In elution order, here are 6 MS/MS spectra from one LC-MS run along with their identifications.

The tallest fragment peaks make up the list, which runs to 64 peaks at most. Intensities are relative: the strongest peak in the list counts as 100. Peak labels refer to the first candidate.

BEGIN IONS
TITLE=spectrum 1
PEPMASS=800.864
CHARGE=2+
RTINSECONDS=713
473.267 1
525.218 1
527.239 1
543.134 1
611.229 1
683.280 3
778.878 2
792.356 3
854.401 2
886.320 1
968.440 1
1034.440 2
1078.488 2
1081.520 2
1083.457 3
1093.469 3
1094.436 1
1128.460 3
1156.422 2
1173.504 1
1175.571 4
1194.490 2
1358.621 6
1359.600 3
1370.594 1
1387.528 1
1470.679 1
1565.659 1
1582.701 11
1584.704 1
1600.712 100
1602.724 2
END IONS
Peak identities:
y(5)	473.267
y(8) +HED	854.401
y(9) +N	968.440
y(10) +D	1083.457
y(12) +FQ	1358.621
b(9)	1128.460
y(11)-NH3	1194.490
b(12)-H2O 2+	683.280
p-NH3 2+	792.356
p	1600.712
Best candidate: EIFQDNHEDGPTAK
Chance of being right: 90%
Not ruled out: n/a
Share of listed intensity explained: 73%
Bond coverage: 5 of 13

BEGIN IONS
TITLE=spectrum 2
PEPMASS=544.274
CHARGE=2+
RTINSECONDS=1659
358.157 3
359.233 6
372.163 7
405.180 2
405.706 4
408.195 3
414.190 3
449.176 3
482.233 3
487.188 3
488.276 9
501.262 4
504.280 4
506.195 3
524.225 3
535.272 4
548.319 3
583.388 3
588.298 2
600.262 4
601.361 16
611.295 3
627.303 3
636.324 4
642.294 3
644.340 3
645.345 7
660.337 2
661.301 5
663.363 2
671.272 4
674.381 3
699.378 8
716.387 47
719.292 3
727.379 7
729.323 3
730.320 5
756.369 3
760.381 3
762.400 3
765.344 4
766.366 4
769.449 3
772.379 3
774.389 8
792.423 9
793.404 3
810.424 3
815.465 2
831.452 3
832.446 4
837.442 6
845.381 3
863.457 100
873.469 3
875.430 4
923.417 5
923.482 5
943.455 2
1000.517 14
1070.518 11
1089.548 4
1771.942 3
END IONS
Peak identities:
y(3) +LRA	359.233
y(4) +E	488.276
y(5) +L	601.361
y(6) +D	716.387
y(7) +F	863.457
y(8) +H	1000.517
b(3) +SHF	372.163
b(4) +D	487.188
b(5) +L	600.262
b(6) +E	729.323
y(6)-NH3	699.378
p-H2O 2+	535.272
int DLE	358.157
Best candidate: SHFDLELRA
Chance of being right: 95%
Not ruled out: n/a
Share of listed intensity explained: 53%
Bond coverage: 6 of 8

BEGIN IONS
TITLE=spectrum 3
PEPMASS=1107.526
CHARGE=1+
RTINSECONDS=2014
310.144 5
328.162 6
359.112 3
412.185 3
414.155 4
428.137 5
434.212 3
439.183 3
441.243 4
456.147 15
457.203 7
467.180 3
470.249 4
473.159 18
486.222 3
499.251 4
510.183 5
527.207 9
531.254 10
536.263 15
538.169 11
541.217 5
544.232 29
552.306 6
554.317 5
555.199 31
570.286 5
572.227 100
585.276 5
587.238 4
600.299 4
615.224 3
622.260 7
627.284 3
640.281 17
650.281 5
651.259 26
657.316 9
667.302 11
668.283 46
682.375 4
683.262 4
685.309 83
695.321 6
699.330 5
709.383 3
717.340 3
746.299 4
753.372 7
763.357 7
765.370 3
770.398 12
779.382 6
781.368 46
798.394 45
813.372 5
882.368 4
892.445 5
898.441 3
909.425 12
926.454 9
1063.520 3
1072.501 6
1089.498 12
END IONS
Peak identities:
b(3) +DEN	359.112
b(4) +N	473.159
b(5) +V	572.227
b(6) +L	685.309
b(7) +I	798.394
b(8) +Q	926.454
b(5)-NH3	555.199
b(6)-H2O	667.302
b(6)-NH3	668.283
b(7)-NH3	781.368
b(8)-NH3	909.425
a(5)	544.232
a(6)	657.316
a(7)	770.398
int NNV	328.162
int NNVL	441.243
int ENNV	457.203
Best candidate: DENNVLIQY
Chance of being right: 95%
Not ruled out: n/a
Share of listed intensity explained: 62%
Bond coverage: 6 of 8

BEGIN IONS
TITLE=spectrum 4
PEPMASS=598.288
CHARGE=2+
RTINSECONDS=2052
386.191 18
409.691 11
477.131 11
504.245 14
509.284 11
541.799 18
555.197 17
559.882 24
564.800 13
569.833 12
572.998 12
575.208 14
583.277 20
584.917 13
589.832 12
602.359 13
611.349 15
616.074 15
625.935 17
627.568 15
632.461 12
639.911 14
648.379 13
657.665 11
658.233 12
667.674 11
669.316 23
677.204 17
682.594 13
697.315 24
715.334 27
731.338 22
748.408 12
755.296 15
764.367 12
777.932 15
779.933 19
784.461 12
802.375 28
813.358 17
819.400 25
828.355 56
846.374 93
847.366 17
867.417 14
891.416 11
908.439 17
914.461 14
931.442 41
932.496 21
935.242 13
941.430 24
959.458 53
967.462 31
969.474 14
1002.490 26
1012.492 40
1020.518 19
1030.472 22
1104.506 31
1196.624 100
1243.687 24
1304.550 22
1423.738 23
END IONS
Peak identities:
y(8)	967.462
b(6)	715.334
b(7) +M	846.374
b(8) +L	959.458
b(5)-H2O	583.277
b(9)-H2O	1012.492
b(7) isotope	847.366
Best candidate: EVTDRNMLAF
Chance of being right: 95%
Not ruled out: n/a
Share of listed intensity explained: 20%
Bond coverage: 4 of 9

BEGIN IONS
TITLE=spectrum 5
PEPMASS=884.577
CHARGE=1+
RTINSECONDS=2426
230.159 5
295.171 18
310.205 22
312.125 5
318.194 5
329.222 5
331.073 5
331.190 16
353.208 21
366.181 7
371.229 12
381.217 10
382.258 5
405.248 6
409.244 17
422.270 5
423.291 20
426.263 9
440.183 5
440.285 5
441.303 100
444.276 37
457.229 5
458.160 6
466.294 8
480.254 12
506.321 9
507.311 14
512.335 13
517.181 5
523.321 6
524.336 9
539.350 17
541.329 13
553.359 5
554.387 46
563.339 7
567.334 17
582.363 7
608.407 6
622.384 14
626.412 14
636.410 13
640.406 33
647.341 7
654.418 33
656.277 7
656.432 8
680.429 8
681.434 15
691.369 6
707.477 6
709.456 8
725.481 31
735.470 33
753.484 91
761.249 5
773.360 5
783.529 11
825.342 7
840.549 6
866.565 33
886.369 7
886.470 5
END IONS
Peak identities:
y(4)	441.303
y(5) +L	554.387
y(7) +KT	783.529
b(3) +TKT	331.190
b(4) +L	444.276
b(5) +P	541.329
b(6) +L	654.418
b(7) +V	753.484
y(4)-H2O	423.291
b(4)-H2O	426.263
b(5)-H2O	523.321
b(6)-H2O	636.410
b(7)-H2O	735.470
a(6)	626.412
a(7)	725.481
p-H2O	866.565
int PLV	310.205
int KTLP	440.285
Best candidate: TKTLPLVL
Chance of being right: 98%
Not ruled out: n/a
Share of listed intensity explained: 56%
Bond coverage: 6 of 7

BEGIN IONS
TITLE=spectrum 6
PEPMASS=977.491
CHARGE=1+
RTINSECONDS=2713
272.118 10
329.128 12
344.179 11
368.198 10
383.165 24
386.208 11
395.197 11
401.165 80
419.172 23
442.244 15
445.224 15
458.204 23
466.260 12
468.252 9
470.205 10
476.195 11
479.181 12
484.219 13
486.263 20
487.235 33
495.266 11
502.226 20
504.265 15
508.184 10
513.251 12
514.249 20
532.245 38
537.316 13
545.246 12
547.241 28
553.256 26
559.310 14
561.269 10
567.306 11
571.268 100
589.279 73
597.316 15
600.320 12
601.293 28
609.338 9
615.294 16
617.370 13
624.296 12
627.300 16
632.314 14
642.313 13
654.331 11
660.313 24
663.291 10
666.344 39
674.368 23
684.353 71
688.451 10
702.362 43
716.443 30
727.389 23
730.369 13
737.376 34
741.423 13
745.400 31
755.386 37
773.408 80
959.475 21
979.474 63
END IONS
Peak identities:
y(5)	559.310
b(4)	419.172
b(5) +I	532.245
b(6) +G	589.279
b(7) +L	702.362
b(8) +A	773.408
b(4)-H2O	401.165
b(5)-H2O	514.249
b(6)-H2O	571.268
b(7)-H2O	684.353
b(8)-H2O	755.386
a(5)	504.265
a(7)	674.368
a(8)	745.400
p-H2O	959.475
int TEI	344.179
int TTEI	445.224
Best candidate: STTEIGLAW
Chance of being right: 95%
Not ruled out: n/a
Share of listed intensity explained: 46%
Bond coverage: 5 of 8

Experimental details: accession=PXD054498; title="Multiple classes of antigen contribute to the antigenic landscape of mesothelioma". The sample was prepared from Homo sapiens. Experimental condition: material: pleural effusion cells; clinical group: epithelioid malignant pleural mesothelioma; extract: HLA class I peptides (W6/32 immunoprecipitation). The peptides under study were measured in the absence of a protease digestion step. Instrument: Bruker Daltonics timsTOF series.